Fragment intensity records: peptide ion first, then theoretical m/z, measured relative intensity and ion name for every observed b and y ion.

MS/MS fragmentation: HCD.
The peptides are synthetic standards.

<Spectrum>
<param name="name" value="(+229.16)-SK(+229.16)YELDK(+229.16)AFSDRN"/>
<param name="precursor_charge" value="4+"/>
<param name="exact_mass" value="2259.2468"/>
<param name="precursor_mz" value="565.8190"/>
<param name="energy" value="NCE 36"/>
<mz>133.061 289.162 317.202 337.734 419.265 483.787 491.221 517.983 533.796 540.329 541.662 590.685 597.842 619.696 638.289 647.851 648.691 658.038 709.326 793.904</mz>
<abundance>15 67 6 15 9 42 3 30 70 9 52 30 79 15 6 9 6 100 3 3</abundance>
<label>"y1" "y2" "b1" "b2^2" "b3^2" "b4^2" "y4" "b7^3" "y7^2" "b5^2" "b8^3" "b9^3" "b6^2" "b10^3" "y5" "y9^2" "y12^3" "b11^3" "y6" "y11^2"</label>
</Spectrum>

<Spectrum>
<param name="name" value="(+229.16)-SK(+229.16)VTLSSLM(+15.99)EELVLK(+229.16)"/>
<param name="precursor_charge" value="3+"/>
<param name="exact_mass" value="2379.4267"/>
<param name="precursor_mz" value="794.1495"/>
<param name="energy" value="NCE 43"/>
<mz>317.202 337.734 376.276 387.268 415.781 437.792 489.360 494.334 537.850 581.366 588.428 637.908 674.460 701.512 711.426 773.529 775.947 830.555 840.468 874.576 959.597 987.660 1074.692 1161.724 1274.808</mz>
<abundance>7 12 100 15 11 53 89 33 62 73 48 28 17 23 8 13 4 19 3 17 13 12 13 11 5</abundance>
<label>"b1" "b2^2" "y1" "b3^2" "y5^2" "b4^2" "y2" "b5^2" "b6^2" "b7^2" "y3" "b8^2" "b2" "y4" "b9^2" "b3" "b10^2" "y5" "b11^2" "b4" "y6" "b5" "b6" "b7" "b8"</label>
</Spectrum>

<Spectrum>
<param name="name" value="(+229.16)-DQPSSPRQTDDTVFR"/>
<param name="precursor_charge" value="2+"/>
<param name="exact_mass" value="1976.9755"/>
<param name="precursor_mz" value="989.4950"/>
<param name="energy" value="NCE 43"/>
<mz>175.119 322.187 345.197 421.256 473.256 499.267 522.303 570.308 637.330 657.341 671.333 728.847 744.373 752.357 753.371 817.400 841.425 853.405 981.464 1341.660 1456.687</mz>
<abundance>78 16 100 8 50 1 51 10 27 17 5 5 18 4 3 1 3 5 6 3 3</abundance>
<label>"y1" "y2" "b1" "y3" "b2" "b7^2" "y4" "b3" "y5" "b4" "b10^2" "b11^2" "b5" "y6" "y13^2" "y14^2" "b6" "y7" "y8" "b10" "b11"</label>
</Spectrum>